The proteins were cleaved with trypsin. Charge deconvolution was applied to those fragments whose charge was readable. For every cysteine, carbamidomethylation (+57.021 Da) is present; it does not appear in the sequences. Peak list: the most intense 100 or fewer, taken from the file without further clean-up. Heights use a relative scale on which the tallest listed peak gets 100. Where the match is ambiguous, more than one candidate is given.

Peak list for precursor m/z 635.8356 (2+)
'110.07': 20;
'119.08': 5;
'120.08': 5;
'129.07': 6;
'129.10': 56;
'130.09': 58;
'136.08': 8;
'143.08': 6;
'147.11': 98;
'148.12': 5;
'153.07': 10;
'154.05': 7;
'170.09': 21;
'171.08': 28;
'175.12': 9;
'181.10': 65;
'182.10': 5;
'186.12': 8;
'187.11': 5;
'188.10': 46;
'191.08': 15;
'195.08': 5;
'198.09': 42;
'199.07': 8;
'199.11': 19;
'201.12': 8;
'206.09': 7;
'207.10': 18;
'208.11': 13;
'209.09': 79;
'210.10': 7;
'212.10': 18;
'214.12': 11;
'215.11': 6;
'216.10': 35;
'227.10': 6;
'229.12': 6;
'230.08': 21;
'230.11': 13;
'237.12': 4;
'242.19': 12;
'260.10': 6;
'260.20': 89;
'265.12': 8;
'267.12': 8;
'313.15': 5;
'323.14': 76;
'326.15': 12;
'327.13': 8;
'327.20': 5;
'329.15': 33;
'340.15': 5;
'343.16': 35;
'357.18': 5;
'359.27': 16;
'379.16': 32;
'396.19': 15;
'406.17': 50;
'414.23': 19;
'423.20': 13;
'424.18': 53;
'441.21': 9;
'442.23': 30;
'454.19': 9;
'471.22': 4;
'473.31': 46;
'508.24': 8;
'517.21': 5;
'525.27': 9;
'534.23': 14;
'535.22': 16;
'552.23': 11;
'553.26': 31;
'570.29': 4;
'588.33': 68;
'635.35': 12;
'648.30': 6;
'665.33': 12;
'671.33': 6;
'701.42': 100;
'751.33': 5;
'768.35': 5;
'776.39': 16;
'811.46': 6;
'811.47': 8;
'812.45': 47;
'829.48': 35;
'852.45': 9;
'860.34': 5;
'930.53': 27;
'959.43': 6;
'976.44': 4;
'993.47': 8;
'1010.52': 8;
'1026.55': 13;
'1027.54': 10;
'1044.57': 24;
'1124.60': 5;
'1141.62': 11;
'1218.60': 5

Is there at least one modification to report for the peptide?
No, there is none to report.

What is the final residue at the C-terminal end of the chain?
Lysine, written K.

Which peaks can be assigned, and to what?
129.10 (y(1)-H2O), 130.09 (y(1)-NH3), 147.11 (y(1)), 148.12 (y(1) iso1), 186.12 (NV-CO internal), 188.10 (NT-CO internal), 198.09 (NT-H2O internal), 199.11 (a(2)), 201.12 (LD-CO internal), 209.09 (b(2)-H2O), 210.10 (b(2)-H2O iso1), 212.10 (PN internal), 214.12 (NV internal), 216.10 (NT internal), 227.10 (b(2)), 229.12 (LD internal), 230.08 (DN internal), 230.11 (TQ internal), 242.19 (y(2)-H2O), 260.20 (y(2)), 313.15 (a(3)), 323.14 (b(3)-H2O), 327.20 (NVL internal), 329.15 (DNV internal), 343.16 (LDN internal), 357.18 (QLD internal), 359.27 (y(3)), 424.18 (b(4)-H2O), 441.21 (PNTQ internal), 442.23 (LDNV internal), 471.22 (QLDN internal), 473.31 (y(4)), 588.33 (y(5)), 665.33 (b(6)-H2O), 701.42 (y(6)), 811.47 (y(7)-H2O), 812.45 (y(7)-NH3), 829.48 (y(7)), 930.53 (y(8)), 993.47 (b(9)-H2O), 1026.55 (y(9)-H2O), 1044.57 (y(9)), 1124.60 (y(10)-NH3), 1141.62 (y(10))

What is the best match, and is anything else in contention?
EPNTQLDNVLK
Reliability: confident

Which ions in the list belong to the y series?
y1, y2, y3, y4, y5, y6, y7, y8, y9 and y10.

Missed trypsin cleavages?
No, none.